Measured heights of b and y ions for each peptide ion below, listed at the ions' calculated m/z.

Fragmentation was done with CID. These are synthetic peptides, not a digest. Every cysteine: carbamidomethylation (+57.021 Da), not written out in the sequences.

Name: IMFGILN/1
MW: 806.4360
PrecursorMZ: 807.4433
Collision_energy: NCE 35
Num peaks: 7
392.200 7 b3
416.250 7 y4
449.222 21 b4
562.306 100 b5
563.319 34 y5
675.390 69 b6
694.359 17 y6

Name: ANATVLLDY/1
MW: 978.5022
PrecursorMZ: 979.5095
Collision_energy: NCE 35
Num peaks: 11
297.108 2 y2
358.172 2 b4
410.192 2 y3
457.241 21 b5
523.276 11 y4
570.325 28 b6
622.345 10 y5
683.409 69 b7
723.392 6 y6
794.429 3 y7
798.436 100 b8

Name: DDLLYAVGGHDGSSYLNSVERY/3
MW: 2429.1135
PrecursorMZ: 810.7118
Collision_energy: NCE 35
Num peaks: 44
338.182 7 y2
344.145 8 b3
440.730 2 y7²⁺
457.229 7 b4
467.225 17 y3
522.261 2 y8²⁺
565.777 1 y9²⁺
566.293 13 y4
607.278 2 b12²⁺
620.293 6 b5
637.804 1 y11²⁺
650.794 5 b13²⁺
653.325 15 y5
691.330 6 b6
694.310 4 b14²⁺
695.318 2 y12²⁺
763.847 3 y13²⁺
767.368 60 y6
775.842 16 b15²⁺
790.398 12 b7
792.358 12 y14²⁺
820.869 13 y15²⁺
832.384 29 b16²⁺
847.420 4 b8
870.403 11 y16²⁺
880.452 18 y7
889.405 17 b17²⁺
904.441 1 b9
905.921 20 y17²⁺
932.921 21 b18²⁺
982.455 13 b19²⁺
987.453 37 y18²⁺
1041.500 2 b10
1043.516 10 y8
1046.977 21 b20²⁺
1100.537 3 y20²⁺
1125.027 100 b21²⁺
1130.548 2 y9
1156.527 1 b11
1213.548 2 b12
1300.580 3 b13
1387.612 3 b14
1389.628 1 y12
1550.676 3 b15

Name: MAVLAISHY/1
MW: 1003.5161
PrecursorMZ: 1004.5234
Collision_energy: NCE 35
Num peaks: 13
302.153 4 b3
319.140 19 y2
406.172 55 y3
415.237 7 b4
486.274 40 b5
519.256 31 y4
590.293 35 y5
599.359 32 b6
686.391 21 b7
703.377 38 y6
802.446 20 y7
823.449 100 b8
873.483 15 y8

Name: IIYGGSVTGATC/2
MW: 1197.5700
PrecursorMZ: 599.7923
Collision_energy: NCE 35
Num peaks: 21
179.048 13 y1
227.175 7 b2
280.096 18 y2
351.133 5 y3
390.239 11 b3
408.155 15 y4
447.260 3 b4
504.282 41 b5
509.202 33 y5
591.314 100 b6
608.271 7 y6
690.382 24 b7
695.303 9 y7
752.324 24 y8
791.430 17 b8
809.346 59 y9
848.451 7 b9
919.488 28 b10
972.409 6 y10
1020.536 25 b11
1085.493 1 y11

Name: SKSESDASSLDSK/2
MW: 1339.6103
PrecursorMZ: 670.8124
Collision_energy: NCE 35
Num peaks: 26
216.134 19 b2
234.145 25 y2
303.166 5 b3
349.172 7 y3
432.209 8 b4
440.188 2 b9²⁺
462.256 2 y4
519.241 2 b5
549.288 18 y5
554.244 2 b11²⁺
563.249 2 y11²⁺
597.760 2 b12²⁺
627.296 13 y12²⁺
634.268 24 b6
636.320 20 y6
705.305 7 b7
707.357 29 y7
792.337 6 b8
822.384 14 y8
879.369 4 b9
909.416 31 y9
992.453 8 b10
1038.459 20 y10
1107.480 78 b11
1125.491 100 y11
1194.512 6 b12

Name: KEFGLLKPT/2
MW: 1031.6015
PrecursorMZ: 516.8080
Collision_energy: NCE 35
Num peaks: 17
217.118 76 y2
258.145 7 b2
286.194 2 y5²⁺
345.213 16 y3
388.239 3 y7²⁺
405.213 9 b3
408.753 3 b7²⁺
452.761 5 y8²⁺
457.279 33 b8²⁺
458.297 16 y4
462.235 7 b4
575.319 12 b5
628.403 9 y6
688.403 37 b6
775.471 32 y7
816.498 100 b7
904.514 35 y8

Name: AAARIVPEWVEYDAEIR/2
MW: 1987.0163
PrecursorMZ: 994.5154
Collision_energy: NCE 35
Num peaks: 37
288.203 10 y2
370.220 7 b4
417.246 8 y3
483.304 3 b5
488.283 60 y4
497.746 3 y8²⁺
547.311 3 b10²⁺
582.372 15 b6
590.785 7 y9²⁺
603.310 8 y5
611.833 6 b11²⁺
655.307 3 y10²⁺
679.425 7 b7
703.833 11 y11²⁺
750.878 38 b13²⁺
753.367 6 y12²⁺
766.373 25 y6
786.396 1 b14²⁺
808.468 60 b8
809.909 14 y13²⁺
850.918 7 b15²⁺
887.960 17 y14²⁺
895.416 26 y7
907.460 10 b16²⁺
923.478 6 y15²⁺
1093.615 14 b10
1180.563 18 y9
1222.658 21 b11
1309.606 8 y10
1385.721 10 b12
1406.659 38 y11
1500.748 100 b13
1505.727 12 y12
1571.785 3 b14
1618.811 10 y13
1700.828 33 b15
1813.912 7 b16

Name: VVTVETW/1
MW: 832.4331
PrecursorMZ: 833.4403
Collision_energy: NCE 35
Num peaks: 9
300.192 9 b3
306.145 6 y2
399.260 10 b4
435.187 10 y3
528.303 45 b5
534.256 9 y4
629.350 100 b6
635.304 29 y5
734.372 9 y6